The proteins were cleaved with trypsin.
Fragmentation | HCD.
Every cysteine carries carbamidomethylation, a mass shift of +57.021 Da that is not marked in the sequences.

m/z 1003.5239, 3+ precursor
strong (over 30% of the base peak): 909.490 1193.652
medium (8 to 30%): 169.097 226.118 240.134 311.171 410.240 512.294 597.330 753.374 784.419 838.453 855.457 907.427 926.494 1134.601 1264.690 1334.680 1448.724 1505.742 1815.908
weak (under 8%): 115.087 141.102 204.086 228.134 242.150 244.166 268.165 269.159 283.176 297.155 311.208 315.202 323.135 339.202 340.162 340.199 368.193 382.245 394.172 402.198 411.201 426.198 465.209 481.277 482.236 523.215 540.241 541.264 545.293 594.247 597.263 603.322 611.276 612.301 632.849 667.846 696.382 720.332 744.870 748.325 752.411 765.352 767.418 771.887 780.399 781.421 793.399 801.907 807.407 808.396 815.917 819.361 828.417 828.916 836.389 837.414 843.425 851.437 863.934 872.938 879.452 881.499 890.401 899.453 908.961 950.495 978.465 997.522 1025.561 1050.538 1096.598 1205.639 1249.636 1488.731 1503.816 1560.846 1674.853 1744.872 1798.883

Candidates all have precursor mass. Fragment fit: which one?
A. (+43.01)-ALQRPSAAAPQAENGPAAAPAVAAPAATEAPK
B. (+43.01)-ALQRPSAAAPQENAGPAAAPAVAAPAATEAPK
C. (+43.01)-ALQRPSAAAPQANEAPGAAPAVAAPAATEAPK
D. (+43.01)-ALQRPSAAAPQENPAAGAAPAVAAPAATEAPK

Option A.

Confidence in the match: 99%
Marked peaks: 141.10 is internal AP-CO, 169.10 is internal AP, 226.12 is internal PQ, 228.13 is b2, 240.13 is internal AAP, 242.15 is internal LQ, 244.17 is y2, 268.17 is internal PAV, 297.16 is internal APQ, 311.17 is internal AAAP, 315.20 is y3, 339.20 is internal APAV, 340.16 is internal NGPA, 368.19 is internal AAPQ, 410.24 is internal PAVAA, 426.20 is internal PQAE, 512.29 is b4, 540.24 is internal PQAEN, 541.26 is internal PAATEA, 545.29 is y5, 597.26 is internal PQAENG, 597.33 is y13^2, 603.32 is b12^2, 632.85 is y14^2, 667.85 is b13^2, 696.38 is b6, 744.87 is b15-NH3^2, 752.41 is y17^2, 753.37 is b15^2, 767.42 is b7, 784.42 is y8, 801.91 is b16^2, 828.42 is b17-H2O^2, 828.92 is b17-NH3^2, 837.41 is b17^2, 838.45 is b8, 855.46 is y9, 863.93 is b18-H2O^2, 872.94 is b18^2, 881.50 is a9, 899.45 is b19-H2O^2, 909.49 is b9, 926.49 is y10, 997.52 is prec-H2O^3, 1025.56 is y11, 1050.54 is y23^2, 1096.60 is y12, 1134.60 is b11, 1193.65 is y13, 1205.64 is b12, 1264.69 is y14, 1334.68 is b13, 1448.72 is b14, 1488.73 is b15-NH3, 1503.82 is y17, 1505.74 is b15, 1560.85 is y18, 1744.87 is b18, 1798.88 is b19-NH3, 1815.91 is b19